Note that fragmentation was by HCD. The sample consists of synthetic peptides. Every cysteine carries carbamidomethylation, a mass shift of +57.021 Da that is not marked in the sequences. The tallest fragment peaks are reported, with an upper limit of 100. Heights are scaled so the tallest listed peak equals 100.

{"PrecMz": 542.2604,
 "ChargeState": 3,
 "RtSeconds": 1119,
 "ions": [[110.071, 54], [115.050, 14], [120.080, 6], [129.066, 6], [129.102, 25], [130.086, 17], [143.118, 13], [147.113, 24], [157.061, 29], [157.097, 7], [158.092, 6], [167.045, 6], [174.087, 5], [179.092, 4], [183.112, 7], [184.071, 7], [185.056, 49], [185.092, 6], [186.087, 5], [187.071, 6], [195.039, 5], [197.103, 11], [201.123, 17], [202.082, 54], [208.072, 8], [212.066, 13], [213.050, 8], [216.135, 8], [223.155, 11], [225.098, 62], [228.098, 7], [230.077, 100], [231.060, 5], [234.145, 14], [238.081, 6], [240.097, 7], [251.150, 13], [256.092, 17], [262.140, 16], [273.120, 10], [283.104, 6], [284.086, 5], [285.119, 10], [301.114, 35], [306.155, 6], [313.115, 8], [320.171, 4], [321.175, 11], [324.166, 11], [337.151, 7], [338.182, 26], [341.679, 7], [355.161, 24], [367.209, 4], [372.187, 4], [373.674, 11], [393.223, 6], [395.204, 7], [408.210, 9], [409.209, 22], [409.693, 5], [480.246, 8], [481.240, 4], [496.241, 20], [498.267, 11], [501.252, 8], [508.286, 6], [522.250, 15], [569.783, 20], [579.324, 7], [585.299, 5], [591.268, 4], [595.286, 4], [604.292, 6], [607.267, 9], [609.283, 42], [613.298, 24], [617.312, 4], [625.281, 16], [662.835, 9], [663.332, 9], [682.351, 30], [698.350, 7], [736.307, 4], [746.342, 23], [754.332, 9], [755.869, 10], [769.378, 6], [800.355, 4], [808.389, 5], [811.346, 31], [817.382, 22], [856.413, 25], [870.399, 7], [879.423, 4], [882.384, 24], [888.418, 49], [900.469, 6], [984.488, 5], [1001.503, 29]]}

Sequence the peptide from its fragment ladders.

Charge 3+ and m/z 542.2604 put the neutral mass of the precursor at 1623.759 Da.

y series, C-terminal end first, starting from the mass of water plus a proton (19.018):
y1 147.113: +128.095 = K
y2 234.145: +87.032 = S
y3 321.175: +87.030 = S
y4 408.210: +87.035 = S
y5 522.250: +114.040 = N
y6 609.283: +87.033 = S
y7 746.342: +137.059 = H
y8 817.382: +71.040 = A
y9 888.418: +71.036 = A
y10 1001.503: +113.085 = L/I
From the last y ion up to MH+: 623.26 = a gap of unknown composition

b ladder, read from the N-terminal end, beginning with a proton (1.007):
b2 230.077: +229.070 = a gap consistent with D + N
b3 301.114: +71.037 = A
b ion 808.389: +507.275 = a gap of unknown composition
b ion 879.423: +71.034 = A

From b 301.114, y 1001.503 and the neutral mass: 323.16 = a gap consistent with H + W

Result: {229.070}A{323.16}LAAHSNSSSK, incomplete where a mass is shown. I and L are not distinguished.

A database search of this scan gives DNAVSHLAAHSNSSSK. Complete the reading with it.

DN accounts for the 229.070 gap (calc. 229.070).
VSH accounts for the 323.16 gap (calc. 323.159).
Whole peptide: calculated 1623.760 Da, measured 1623.759.

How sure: secure
Annotation:
230.077 b2
225.098 SH internal
110.071 immonium H
202.082 a2
888.418 y9
609.283 y6
301.114 b3
1001.503 y10
338.182 SHL internal
129.102 y1-H2O
613.298 y12^2
147.113 y1
746.342 y7
817.382 y8
569.783 y11^2
130.086 y1-NH3
522.250 y5
234.145 y2
251.150 HL internal
212.066 b2-H2O
197.103 SH-CO internal
373.674 y7^2
223.155 HL-CO internal
324.166 VSH internal
321.175 y3
273.120 a3
408.210 y4
663.332 y13^2 M+1
662.835 y13^2
216.135 y2-H2O
501.252 y10^2
213.050 b2-NH3
395.204 AVSH internal
870.399 y9-H2O
698.350 y14^2
158.092 NA-CO internal
393.223 HLAA internal
306.155 VSH-H2O internal
283.104 b3-H2O
604.292 y12-H2O^2
284.086 b3-NH3
808.389 b8
186.087 NA internal
591.268 y6-H2O
372.187 NAVS internal
320.171 SHL-H2O internal
800.355 y8-NH3
879.423 b9